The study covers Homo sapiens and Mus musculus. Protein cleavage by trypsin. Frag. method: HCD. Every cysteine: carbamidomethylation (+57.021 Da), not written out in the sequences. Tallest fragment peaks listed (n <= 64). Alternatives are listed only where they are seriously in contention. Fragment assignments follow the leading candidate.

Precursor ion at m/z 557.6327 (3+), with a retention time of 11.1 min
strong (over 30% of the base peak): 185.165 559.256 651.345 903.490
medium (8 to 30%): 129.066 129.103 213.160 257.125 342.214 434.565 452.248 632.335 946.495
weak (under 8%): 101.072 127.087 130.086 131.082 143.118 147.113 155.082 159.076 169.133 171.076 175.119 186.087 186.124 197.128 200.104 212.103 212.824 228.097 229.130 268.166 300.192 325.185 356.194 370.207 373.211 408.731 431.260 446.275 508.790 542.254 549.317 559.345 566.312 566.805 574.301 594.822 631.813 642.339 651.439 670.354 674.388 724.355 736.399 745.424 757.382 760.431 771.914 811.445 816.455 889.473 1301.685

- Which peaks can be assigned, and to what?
  101.07 (a2), 129.07 (b2), 131.08 (internal TG-CO), 159.08 (internal TG), 171.08 (internal P[Oxidation]G), 175.12 (y1), 186.12 (internal GK), 200.10 (b3), 228.10 (internal P[Oxidation]GG), 229.13 (a4), 257.13 (b4), 342.21 (a5), 356.19 (internal P[Oxidation]GGK), 370.21 (b5), 446.28 (y4), 542.25 (internal P[Oxidation]GGKGE), 566.31 (y11++), 594.82 (y12++), 632.34 (y6), 642.34 (y13-H2O++), 651.35 (y13++), 736.40 (y15++), 760.43 (y7), 771.91 (y16++), 889.47 (y8), 946.50 (y9), 1301.69 (y13)

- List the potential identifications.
  1. GAAGIP[Oxidation]GGKGEKGETGLR (confidence 90%)

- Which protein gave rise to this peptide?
  Collagen alpha-2(I) chain (Col1a2, Q01149, Mus musculus), residues 652 to 669.

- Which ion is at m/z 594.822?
  What appears at m/z 594.822 is y12++, namely the last 12 residues (GGKGEKGETGLR), charge 2+.

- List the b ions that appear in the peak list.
  b2, b3, b4 and b5.

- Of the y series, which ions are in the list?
  y1, y4, y6, y7, y8, y9, y11, y12, y13, y15 and y16.